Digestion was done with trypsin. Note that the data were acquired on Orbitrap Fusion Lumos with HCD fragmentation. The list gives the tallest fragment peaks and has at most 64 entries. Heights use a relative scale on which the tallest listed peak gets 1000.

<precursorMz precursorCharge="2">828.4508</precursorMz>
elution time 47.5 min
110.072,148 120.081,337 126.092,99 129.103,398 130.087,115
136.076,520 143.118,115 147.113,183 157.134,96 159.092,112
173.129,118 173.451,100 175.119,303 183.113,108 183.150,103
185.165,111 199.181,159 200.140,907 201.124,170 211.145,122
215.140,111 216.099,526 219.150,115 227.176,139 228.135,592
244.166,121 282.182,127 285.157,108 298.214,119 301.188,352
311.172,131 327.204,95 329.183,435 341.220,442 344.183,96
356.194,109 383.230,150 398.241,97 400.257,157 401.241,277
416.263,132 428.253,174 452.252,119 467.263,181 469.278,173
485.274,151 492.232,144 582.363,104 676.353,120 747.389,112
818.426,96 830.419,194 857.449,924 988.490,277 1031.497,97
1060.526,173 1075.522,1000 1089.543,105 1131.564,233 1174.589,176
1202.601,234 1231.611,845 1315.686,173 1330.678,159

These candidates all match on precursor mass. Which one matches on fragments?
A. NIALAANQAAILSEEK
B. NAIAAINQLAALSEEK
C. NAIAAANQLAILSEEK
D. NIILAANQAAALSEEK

Final answer: D, NIILAANQAAALSEEK. Matched b and y ions by option: 3 for A, 4 for B, 2 for C and 11 for D.

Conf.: 99%
Identified fragments:
129.103: y1-H2O
130.087: y1-NH3
147.113: y1
200.140: a2
228.135: b2
298.214: int. ILA
327.204: int. AAAL
341.220: b3
492.232: y4
676.353: y6
747.389: y7
818.426: y8
1060.526: y10
1131.564: y11
1202.601: y12
1315.686: y13